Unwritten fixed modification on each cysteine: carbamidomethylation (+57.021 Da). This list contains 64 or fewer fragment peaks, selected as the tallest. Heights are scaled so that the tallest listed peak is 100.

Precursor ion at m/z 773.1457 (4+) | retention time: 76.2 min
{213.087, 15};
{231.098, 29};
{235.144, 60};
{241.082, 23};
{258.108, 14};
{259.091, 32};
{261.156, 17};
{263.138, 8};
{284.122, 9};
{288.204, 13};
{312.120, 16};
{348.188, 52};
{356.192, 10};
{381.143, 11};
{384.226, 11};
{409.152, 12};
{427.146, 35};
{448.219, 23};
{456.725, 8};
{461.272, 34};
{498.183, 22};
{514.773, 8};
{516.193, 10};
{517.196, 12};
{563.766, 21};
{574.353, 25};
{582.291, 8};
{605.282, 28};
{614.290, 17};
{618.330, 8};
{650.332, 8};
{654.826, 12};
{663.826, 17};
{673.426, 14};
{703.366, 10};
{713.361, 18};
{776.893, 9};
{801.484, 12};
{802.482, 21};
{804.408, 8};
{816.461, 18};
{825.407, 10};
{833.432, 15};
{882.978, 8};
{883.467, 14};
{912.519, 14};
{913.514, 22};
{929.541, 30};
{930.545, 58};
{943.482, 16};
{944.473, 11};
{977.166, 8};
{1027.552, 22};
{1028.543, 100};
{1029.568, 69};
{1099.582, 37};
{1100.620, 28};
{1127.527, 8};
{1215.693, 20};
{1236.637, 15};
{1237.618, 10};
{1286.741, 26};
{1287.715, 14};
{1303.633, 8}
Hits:
1. YVDGRPHSVDTVVLSTQHAPDISQAQIR (0.90)
Calculated monoisotopic mass: 3088.5690 Da
Explained intensity: 19%
Backbone bonds with an ion: 10 of 27
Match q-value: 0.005
From protein: S-adenosylmethionine synthase (metK, Q1LS34)
Species: Cupriavidus metallidurans
Stretches of unproven order: Y1-V2, D3-H7, V9-D10, L14-Q17, H18-A19, P20-Q26, I27-R28
Peak labels:
- 235.144: a2
- 263.138: b2
- 288.204: y2
- 456.725: b8++
- 563.766: b10++
- 605.282: b11-H2O++
- 614.290: b11++
- 618.330: y11++
- 654.826: b12-H2O++
- 663.826: b12++
- 713.361: b13++
- 804.408: b15-H2O++
- 825.407: b7
- 1027.552: y9
Likely also present: EEADAVQQVLLSNK, 2+, precursor 772.40. Ions: b2 259.091, y2 261.156, y3 348.188, y4 461.272, b5 516.193, y5 574.353, y6 673.426, y7 801.484, y8 929.541

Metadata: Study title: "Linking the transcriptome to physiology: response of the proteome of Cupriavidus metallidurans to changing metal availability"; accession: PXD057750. Organism(s): Cupriavidus metallidurans CH34. Sample details: medium: Tris-buffered mineral salt medium with sodium gluconate. The digest was prepared with trypsin. Spectra were recorded on Orbitrap Exploris 480 using HCD fragmentation.